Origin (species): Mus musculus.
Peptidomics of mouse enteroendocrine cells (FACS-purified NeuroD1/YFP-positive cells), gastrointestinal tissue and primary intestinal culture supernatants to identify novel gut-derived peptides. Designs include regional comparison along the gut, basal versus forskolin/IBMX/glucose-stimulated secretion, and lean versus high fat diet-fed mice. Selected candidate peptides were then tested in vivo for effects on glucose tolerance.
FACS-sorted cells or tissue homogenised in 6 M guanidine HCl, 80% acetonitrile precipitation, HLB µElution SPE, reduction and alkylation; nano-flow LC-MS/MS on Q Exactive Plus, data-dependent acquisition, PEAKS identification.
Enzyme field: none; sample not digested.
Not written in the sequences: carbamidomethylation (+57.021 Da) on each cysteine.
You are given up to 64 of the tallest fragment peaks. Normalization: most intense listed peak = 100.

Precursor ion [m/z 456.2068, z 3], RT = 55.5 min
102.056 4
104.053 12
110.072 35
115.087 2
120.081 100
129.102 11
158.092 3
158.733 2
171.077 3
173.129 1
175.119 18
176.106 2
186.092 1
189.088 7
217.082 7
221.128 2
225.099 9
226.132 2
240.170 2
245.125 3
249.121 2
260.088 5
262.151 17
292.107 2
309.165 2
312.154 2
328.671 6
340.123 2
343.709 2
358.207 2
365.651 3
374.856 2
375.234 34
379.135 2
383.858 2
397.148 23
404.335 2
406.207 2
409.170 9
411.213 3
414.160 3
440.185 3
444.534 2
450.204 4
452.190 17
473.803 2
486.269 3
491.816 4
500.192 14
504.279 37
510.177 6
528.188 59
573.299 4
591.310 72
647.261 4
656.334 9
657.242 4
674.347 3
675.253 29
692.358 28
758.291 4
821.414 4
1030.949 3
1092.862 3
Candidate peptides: {"HSDGMFTSELSR": "high, 99%"}
Molecular formula: C56H87N17O21S
Calculated monoisotopic mass: 1365.5983 Da
Precursor error: +0.2 ppm
Cleavages seen: 10 of 11
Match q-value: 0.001
Interpreted peaks: 102.056 is Imm-E; 104.053 is Imm-M; 110.072 is Imm-H; 120.081 is Imm-F; 158.092 is y_1-NH3; 171.077 is int TS-H2O; 175.119 is y_1; 189.088 is int TS; 217.082 is int SE; 221.128 is int FT-CO; 225.099 is b_2; 245.125 is y_2-NH3; 249.121 is int FT; 260.088 is int SDG; 262.151 is y_2; 340.123 is b_3; 358.207 is y_3-NH3; 375.234 is y_3; 379.135 is b_4-H2O; 397.148 is b_4; 411.213 is y_7-H2O^2; 450.204 is precursor-H2O^3; 486.269 is y_4-H2O; 500.192 is a_5; 504.279 is y_4; 510.177 is b_5-H2O; 528.188 is b_5; 573.299 is y_5-H2O; 591.310 is y_5; 647.261 is a_6; 657.242 is b_6-H2O; 674.347 is y_6-H2O; 675.253 is b_6; 692.358 is y_6; 758.291 is b_7-H2O; 821.414 is y_7-H2O